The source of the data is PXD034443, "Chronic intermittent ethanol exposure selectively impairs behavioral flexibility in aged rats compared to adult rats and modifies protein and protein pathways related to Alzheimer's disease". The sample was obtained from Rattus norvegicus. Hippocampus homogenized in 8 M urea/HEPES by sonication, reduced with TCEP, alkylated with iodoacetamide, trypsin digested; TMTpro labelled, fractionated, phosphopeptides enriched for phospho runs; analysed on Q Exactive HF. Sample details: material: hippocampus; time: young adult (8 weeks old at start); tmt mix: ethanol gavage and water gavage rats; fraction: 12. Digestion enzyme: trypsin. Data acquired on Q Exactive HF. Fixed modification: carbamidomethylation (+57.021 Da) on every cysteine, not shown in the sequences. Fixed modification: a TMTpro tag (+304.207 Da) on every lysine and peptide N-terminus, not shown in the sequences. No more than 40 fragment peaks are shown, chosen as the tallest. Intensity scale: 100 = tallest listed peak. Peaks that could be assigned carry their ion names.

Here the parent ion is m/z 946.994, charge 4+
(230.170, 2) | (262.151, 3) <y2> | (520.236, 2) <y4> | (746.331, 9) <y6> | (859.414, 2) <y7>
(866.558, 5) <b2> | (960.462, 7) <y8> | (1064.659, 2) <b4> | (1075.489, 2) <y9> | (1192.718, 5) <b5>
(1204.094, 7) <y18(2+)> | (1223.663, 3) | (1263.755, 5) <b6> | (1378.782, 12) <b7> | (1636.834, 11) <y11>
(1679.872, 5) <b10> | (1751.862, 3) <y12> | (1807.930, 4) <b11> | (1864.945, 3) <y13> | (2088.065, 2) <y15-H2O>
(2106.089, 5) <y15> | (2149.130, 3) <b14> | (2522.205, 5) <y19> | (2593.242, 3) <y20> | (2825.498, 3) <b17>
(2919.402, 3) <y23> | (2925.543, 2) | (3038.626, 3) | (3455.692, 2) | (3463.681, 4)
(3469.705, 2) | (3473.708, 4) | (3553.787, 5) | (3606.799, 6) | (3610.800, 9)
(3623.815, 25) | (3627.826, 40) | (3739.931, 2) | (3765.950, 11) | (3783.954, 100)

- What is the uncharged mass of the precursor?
  With 1.00728 as the proton mass, (m/z − 1.00728) × 4 = 3783.947 Da.

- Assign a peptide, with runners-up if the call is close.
  KEPTQADGEDQILDKEDTLPEEESR
Assignment confidence: very high, 99%

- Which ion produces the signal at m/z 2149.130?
  The signal at m/z 2149.130 is annotated b14: the first 14 residues (KEPTQADGEDQILD), charge 1+.